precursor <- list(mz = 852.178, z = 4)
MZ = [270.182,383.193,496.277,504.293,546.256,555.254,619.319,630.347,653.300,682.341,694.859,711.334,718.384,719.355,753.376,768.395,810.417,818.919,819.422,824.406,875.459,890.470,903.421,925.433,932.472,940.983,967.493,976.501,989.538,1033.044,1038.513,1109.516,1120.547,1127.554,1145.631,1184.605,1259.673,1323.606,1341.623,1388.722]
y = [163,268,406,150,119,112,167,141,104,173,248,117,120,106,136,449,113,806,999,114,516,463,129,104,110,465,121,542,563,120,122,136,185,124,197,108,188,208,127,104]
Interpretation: VDPAIGEAGDIDTSLAMLTFENGVVATVDNSRK
ID confidence: 0.99
Theoretical neutral mass: 3404.6770 Da
Explained intensity: 86%
Backbone bonds with an ion: 20 of 32
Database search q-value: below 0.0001
Organism: Ectocarpus siliculosus
Neutral mass: 3404.683 Da
Fragment matches: 270.182: internal-VVA | 383.193: b4 | 496.277: b5 | 504.293: y4 | 619.319: y5 | 630.347: y12++ | 682.341: b7 | 694.859: y13++ | 718.384: y6 | 753.376: b8 | 768.395: y14++ | 818.919: y15++ | 819.422: y15++ 13C | 875.459: y16++ | 890.470: y8 | 925.433: b10 | 932.472: y17-NH3++ | 940.983: y17++ | 967.493: y18-H2O++ | 976.501: y18++ | 989.538: y9 | 1033.044: y19++ | 1038.513: b11 | 1145.631: y11 | 1184.605: y22++ | 1259.673: y12 | 1323.606: b14-H2O | 1341.623: b14 | 1388.722: y13

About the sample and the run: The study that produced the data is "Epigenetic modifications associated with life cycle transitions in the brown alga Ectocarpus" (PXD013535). Species sampled: Ectocarpus siliculosus. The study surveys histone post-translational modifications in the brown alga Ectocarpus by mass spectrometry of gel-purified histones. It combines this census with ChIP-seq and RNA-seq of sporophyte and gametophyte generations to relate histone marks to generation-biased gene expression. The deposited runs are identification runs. The sample: strain: Ec32; material: histones from isolated nuclei; extract: acid-extracted histones, SDS-PAGE gel band, protease digest. Digestion protease: trypsin. Fragmentation was carried out by HCD, with Q Exactive HF-X as the instrument.